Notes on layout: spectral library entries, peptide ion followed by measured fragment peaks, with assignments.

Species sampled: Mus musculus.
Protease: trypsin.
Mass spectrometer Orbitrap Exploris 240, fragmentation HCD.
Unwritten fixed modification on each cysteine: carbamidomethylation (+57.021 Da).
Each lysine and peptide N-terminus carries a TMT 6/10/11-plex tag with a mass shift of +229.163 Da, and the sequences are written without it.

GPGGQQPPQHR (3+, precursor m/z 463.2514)
110.071 46 immonium H
115.021 12
142.032 20
149.045 15
160.043 31
167.055 16
175.119 40 y1
178.053 98
180.049 20
202.012 19
206.006 14
210.025 23
223.063 13
230.170 26 intact tag
269.148 15 y4++
287.192 14 b1
320.135 14
341.018 16
341.988 15
342.017 26
353.987 28
359.028 44
360.029 98
361.026 42
426.987 15
430.089 18
431.086 16
441.266 49 b3
444.997 100
445.250 19
498.287 48 b4
515.314 37
537.289 55 y4
539.243 14
598.350 16 a5
609.283 12
610.283 19
626.346 46 b5
634.342 72 y5
711.332 13
Certainty: 99%

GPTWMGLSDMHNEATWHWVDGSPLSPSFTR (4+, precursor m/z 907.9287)
110.071 100 immonium H
120.081 18 immonium F
136.075 9
159.091 41 immonium W
175.119 8 y1
230.170 19 intact tag
270.108 6
324.145 6 WH internal
376.275 13
473.328 17
485.291 8 b3
530.350 31
607.319 16 y5
671.371 20 b4
693.412 18
694.351 12 y6
718.668 7
721.840 7 b11++
758.427 9
778.861 12 b12++
802.409 10 b5
840.482 8
843.382 17 b13++
859.432 20 b6
878.901 16 b14++
904.487 41 y8
920.420 33 b15-H2O++
924.998 7
929.426 13 b15++
972.517 7 b7
1048.541 35 y10
1082.061 10
1082.563 15
1163.568 33 y11
1174.574 26 b9
1195.623 9
1196.124 22
1262.636 33 y12
1305.612 14 b10
1448.715 15 y13
Certainty: 99%